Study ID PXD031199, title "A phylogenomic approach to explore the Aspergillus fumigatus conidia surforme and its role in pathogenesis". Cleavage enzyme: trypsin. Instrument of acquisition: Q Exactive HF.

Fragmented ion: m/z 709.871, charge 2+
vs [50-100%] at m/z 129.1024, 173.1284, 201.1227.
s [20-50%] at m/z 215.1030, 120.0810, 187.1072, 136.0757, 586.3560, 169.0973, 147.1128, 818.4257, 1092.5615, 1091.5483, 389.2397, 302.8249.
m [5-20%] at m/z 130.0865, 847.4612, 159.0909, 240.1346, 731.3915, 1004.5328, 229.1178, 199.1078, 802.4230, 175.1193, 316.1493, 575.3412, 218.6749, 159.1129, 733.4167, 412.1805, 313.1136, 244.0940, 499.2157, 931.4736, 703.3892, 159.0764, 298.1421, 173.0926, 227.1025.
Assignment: VDISSVDQSVLEK
Chance of being right: 0.99
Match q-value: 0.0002; Residues the ladder does not order: V1-D2, S5-V6, D7-Q8, S9-V10, L11-E12
Assigned peaks:
- 129.10: y1-18
- 130.09: y1-17
- 147.11: y1
- 187.11: a2
- 215.10: b2
- 298.14: int DIS-18
- 316.15: int DIS
- 389.24: y3
- 575.34: y5
- 818.43: y7
- 1004.53: y9
- 1091.55: y10